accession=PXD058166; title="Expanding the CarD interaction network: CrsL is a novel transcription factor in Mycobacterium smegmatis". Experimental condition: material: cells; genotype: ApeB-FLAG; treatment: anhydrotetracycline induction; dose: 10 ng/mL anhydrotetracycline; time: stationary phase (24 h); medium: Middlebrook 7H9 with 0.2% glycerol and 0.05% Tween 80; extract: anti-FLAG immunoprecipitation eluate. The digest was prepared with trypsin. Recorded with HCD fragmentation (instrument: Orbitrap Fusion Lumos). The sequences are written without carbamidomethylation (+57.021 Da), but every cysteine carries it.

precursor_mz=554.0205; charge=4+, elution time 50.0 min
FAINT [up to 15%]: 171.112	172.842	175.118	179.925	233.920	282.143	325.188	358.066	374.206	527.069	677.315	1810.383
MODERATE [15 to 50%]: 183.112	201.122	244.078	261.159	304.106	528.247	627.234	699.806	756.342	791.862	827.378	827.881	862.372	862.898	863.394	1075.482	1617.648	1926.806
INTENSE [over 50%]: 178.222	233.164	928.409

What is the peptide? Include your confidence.
FLEVAAALADHFPTSDDHTR
P(correct): 0.99

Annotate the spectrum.
175.118 = y1, 528.247 = y4, 928.409 = y8, 1075.482 = y9, 699.806 = y12²⁺, 756.342 = y13²⁺, 791.862 = y14²⁺, 827.378 = y15²⁺, 862.898 = y16²⁺, 261.159 = b2, 233.164 = a2, 171.112 = int VA, 827.881 = y15²⁺ iso1, 863.394 = y16²⁺ iso1

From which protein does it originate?
CobQ/CobB/MinD/ParA nucleotide binding domain-containing protein (MSMEG_0053, A0QNI4), residues 440 to 459.

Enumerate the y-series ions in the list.
y1, y4, y8, y9, y12, y13, y14, y15 and y16.

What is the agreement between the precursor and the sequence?
Theory gives m/z 554.0210; the error is then -0.9 ppm.